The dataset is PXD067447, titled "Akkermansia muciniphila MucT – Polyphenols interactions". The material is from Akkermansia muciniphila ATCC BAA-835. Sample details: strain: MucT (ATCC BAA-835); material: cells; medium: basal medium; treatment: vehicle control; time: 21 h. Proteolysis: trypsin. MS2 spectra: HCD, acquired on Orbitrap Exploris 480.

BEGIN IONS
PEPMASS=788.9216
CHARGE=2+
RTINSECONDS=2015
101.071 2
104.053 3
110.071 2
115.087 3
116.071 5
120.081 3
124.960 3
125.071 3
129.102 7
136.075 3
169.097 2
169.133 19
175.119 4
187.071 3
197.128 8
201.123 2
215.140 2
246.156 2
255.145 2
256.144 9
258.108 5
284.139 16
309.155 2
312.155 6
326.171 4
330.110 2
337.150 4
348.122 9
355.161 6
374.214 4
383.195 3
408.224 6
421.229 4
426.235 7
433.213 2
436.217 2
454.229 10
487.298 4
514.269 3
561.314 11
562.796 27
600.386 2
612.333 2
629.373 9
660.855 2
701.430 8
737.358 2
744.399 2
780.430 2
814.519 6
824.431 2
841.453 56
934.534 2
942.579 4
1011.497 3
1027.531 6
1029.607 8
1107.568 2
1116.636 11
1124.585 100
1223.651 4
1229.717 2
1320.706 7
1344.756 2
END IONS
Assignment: MTDLSSQLTLIQAR
How sure: near certain
Calculated mass: 1575.8290 Da
Bond coverage: 12 of 13
Protein match: Exodeoxyribonuclease 7 large subunit (xseA, B2UMI1)
Protein positions: 387-400
Identified fragments:
* 101.071 = Q immonium
* 104.053 = M immonium
* 175.119 = y1+
* 246.156 = y2+
* 330.110 = b3-H2O+
* 348.122 = b3+
* 374.214 = y3+
* 487.298 = y4+
* 600.386 = y5+
* 701.430 = y6+
* 814.519 = y7+
* 942.579 = y8+
* 1029.607 = y9+
* 1116.636 = y10+
* 1229.717 = y11+
* 1344.756 = y12+
Apparently also in the isolation window: EGAPVPWPDQAAARL/2 at m/z 789.41, with b2+ 187.071, b3+ 258.108, b4+ 355.161, b5+ 454.229, y6+ 629.373, b7+ 737.358, y7+ 744.399, y8+ 841.453, y9+ 1027.531, y10+ 1124.585, y11+ 1223.651, y12+ 1320.706